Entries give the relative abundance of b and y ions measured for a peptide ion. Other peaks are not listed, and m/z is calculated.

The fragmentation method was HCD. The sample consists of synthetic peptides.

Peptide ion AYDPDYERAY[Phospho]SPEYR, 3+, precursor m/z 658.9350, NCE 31
[813.335, 1.000] (y12^2+)
[870.849, 0.300] (y13^2+)
[707.295, 0.190] (y10^2+)
[764.809, 0.150] (y11^2+)
[235.108, 0.130] (b2)
[338.182, 0.120] (y2)
[350.135, 0.070] (b3)
[175.119, 0.030] (y1)
[561.242, 0.030] (y8^2+)
[952.380, 0.030] (y14^2+)
[564.278, 0.020] (y4)
[625.764, 0.020] (y9^2+)
[651.310, 0.020] (y5)
[965.376, 0.020] (y7)

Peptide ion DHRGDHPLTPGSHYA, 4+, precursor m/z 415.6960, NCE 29
[359.654, 1.000] (b6^2+)
[631.283, 0.710] (y6)
[316.145, 0.640] (y6^2+)
[408.181, 0.410] (b7^2+)
[718.302, 0.400] (b6)
[464.723, 0.380] (b8^2+)
[534.231, 0.300] (y5)
[581.243, 0.170] (b5)
[515.247, 0.150] (b9^2+)
[253.118, 0.130] (y2)
[390.177, 0.130] (y3)
[343.834, 0.090] (b9^3+)
[466.216, 0.090] (b4)
[291.125, 0.080] (b5^2+)
[732.331, 0.080] (y7)
[310.151, 0.060] (b8^3+)
[477.209, 0.050] (y4)
[366.669, 0.040] (y7^2+)
[253.093, 0.030] (b2)
[272.456, 0.030] (b7^3+)
[240.105, 0.020] (b6^3+)
[471.738, 0.020] (y9^2+)
[635.800, 0.020] (b12^2+)
[233.611, 0.010] (b4^2+)
[376.184, 0.010] (b10^3+)

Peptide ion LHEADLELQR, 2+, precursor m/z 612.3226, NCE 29
[973.495, 1.000] (y8)
[555.781, 0.740] (y9^2+)
[251.150, 0.690] (b2)
[844.452, 0.420] (y7)
[380.193, 0.220] (b3)
[658.388, 0.180] (y5)
[773.415, 0.140] (y6)
[416.262, 0.060] (y3)
[175.119, 0.050] (y1)
[545.304, 0.050] (y4)
[451.230, 0.030] (b4)
[566.257, 0.030] (b5)
[303.178, 0.020] (y2)
[808.384, 0.020] (b7)
[1110.554, 0.020] (y9)
[679.341, 0.010] (b6)

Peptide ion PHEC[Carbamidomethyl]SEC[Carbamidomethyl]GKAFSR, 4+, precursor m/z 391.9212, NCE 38
[235.119, 1.000] (b2)
[480.257, 0.760] (y4)
[409.219, 0.360] (y3)
[665.373, 0.230] (y6)
[262.151, 0.200] (y2)
[175.119, 0.180] (y1)
[364.162, 0.150] (b3)
[413.205, 0.120] (y7^2+)
[608.352, 0.100] (y5)
[333.190, 0.050] (y6^2+)
[825.404, 0.050] (y7)
[524.192, 0.040] (b4)
[304.679, 0.030] (y5^2+)
[262.600, 0.020] (b4^2+)
[611.224, 0.020] (b5)

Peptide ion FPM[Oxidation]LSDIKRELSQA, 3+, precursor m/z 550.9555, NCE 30
[472.780, 1.000] (y8^2+)
[752.395, 0.743] (y13^2+)
[703.869, 0.581] (y12^2+)
[707.307, 0.446] (b6)
[630.351, 0.189] (y11^2+)
[245.128, 0.176] (b2)
[717.376, 0.176] (b12^2+)
[781.406, 0.162] (b13^2+)
[573.809, 0.122] (y10^2+)
[703.373, 0.122] (y6)
[673.860, 0.108] (b11^2+)
[530.293, 0.081] (y9^2+)
[617.318, 0.081] (b10^2+)
[218.114, 0.068] (y2)
[305.146, 0.054] (y3)
[505.248, 0.054] (b4)
[1146.611, 0.054] (y10)

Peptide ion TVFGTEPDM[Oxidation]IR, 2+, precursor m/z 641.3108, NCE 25
[647.318, 1.000] (y5)
[541.253, 0.990] (y9^2+)
[1081.498, 0.730] (y9)
[201.123, 0.610] (b2)
[934.430, 0.520] (y8)
[776.361, 0.260] (y6)
[877.408, 0.190] (y7)
[348.192, 0.110] (b3)
[439.208, 0.060] (y7^2+)
[635.304, 0.060] (b6)
[324.163, 0.050] (y5^2+)
[405.213, 0.050] (b4)
[175.119, 0.030] (y1)
[435.238, 0.030] (y3)
[506.261, 0.030] (b5)
[590.787, 0.030] (y10^2+)
[288.203, 0.020] (y2)
[467.719, 0.020] (y8^2+)
[550.265, 0.020] (y4)

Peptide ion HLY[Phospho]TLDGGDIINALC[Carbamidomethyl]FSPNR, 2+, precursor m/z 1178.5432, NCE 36
[251.150, 1.000] (b2)
[494.180, 0.500] (b3)
[1078.510, 0.290] (y9)
[823.339, 0.260] (b6)
[1304.678, 0.260] (y11)
[1533.748, 0.250] (y14)
[386.215, 0.230] (y3)
[780.346, 0.200] (y6)
[1052.408, 0.200] (b9)
[1191.594, 0.200] (y10)
[473.247, 0.190] (y4)
[595.228, 0.170] (b4)
[964.467, 0.160] (y8)
[620.315, 0.120] (y5)
[893.430, 0.120] (y7)
[175.119, 0.110] (y1)
[708.312, 0.100] (b5)
[1648.775, 0.100] (y15)
[1165.493, 0.080] (b10)
[1419.705, 0.050] (y12)
[1476.726, 0.050] (y13)
[880.360, 0.040] (b7)
[1278.577, 0.040] (b11)
[937.382, 0.030] (b8)

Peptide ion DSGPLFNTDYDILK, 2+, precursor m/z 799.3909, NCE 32
[981.489, 1.000] (y8)
[1128.557, 0.970] (y9)
[867.446, 0.380] (y7)
[669.851, 0.340] (y11^2+)
[357.140, 0.320] (b4)
[260.197, 0.300] (y2)
[651.371, 0.300] (y5)
[147.113, 0.230] (y1)
[373.281, 0.220] (y3)
[1241.641, 0.220] (y10)
[470.225, 0.210] (b5)
[766.398, 0.190] (y6)
[488.308, 0.180] (y4)
[617.293, 0.100] (b6)
[1338.694, 0.070] (y11)
[698.361, 0.060] (y12^2+)
[203.066, 0.040] (b2)
[260.088, 0.040] (b3)
[1395.715, 0.030] (y12)
[947.411, 0.020] (b9)
[731.336, 0.010] (b7)
[832.384, 0.010] (b8)

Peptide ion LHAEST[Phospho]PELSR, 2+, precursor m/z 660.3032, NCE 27
[1069.456, 1.000] (y9)
[251.150, 0.930] (b2)
[601.330, 0.650] (y5)
[603.761, 0.610] (y10^2+)
[322.187, 0.300] (b3)
[451.230, 0.170] (b4)
[998.419, 0.130] (y8)
[869.376, 0.120] (y7)
[375.235, 0.070] (y3)
[538.262, 0.050] (b5)
[175.119, 0.040] (y1)
[719.276, 0.040] (b6)

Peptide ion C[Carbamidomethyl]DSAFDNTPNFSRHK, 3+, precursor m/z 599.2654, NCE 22
[760.866, 1.000] (y13^2+)
[681.831, 0.670] (y11^2+)
[276.065, 0.360] (b2)
[717.350, 0.360] (y12^2+)
[608.297, 0.320] (y10^2+)
[818.379, 0.200] (y14^2+)
[443.238, 0.190] (y7^2+)
[550.783, 0.190] (y9^2+)
[885.469, 0.140] (y7)
[363.097, 0.110] (b3)
[825.342, 0.040] (b14^2+)
[147.113, 0.030] (y1)
[434.134, 0.030] (b4)
[493.762, 0.030] (y8^2+)
[810.272, 0.030] (b7)

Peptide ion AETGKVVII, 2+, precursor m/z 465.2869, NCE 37
[132.102, 1.000] (y1)
[586.320, 0.968] (b6)
[201.087, 0.860] (b2)
[685.388, 0.570] (b7)
[487.251, 0.333] (b5)
[245.186, 0.312] (y2)
[302.135, 0.108] (b3)
[359.156, 0.097] (b4)
[729.487, 0.043] (y7)
[798.472, 0.043] (b8)
[628.439, 0.032] (y6)

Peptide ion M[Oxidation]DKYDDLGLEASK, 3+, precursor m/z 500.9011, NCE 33
[604.330, 1.000] (y6)
[784.282, 0.580] (b6)
[434.225, 0.360] (y4)
[305.182, 0.270] (y3)
[234.145, 0.230] (y2)
[547.309, 0.170] (y5)
[392.645, 0.110] (b6^2+)
[147.113, 0.100] (y1)
[669.255, 0.080] (b5)
[717.414, 0.070] (y7)
[954.387, 0.060] (b8)
[391.165, 0.050] (b3)
[274.158, 0.040] (y5^2+)
[554.228, 0.040] (b4)
[263.070, 0.030] (b2)
[359.211, 0.020] (y7^2+)
[832.441, 0.020] (y8)
[897.366, 0.020] (b7)
[335.131, 0.010] (b5^2+)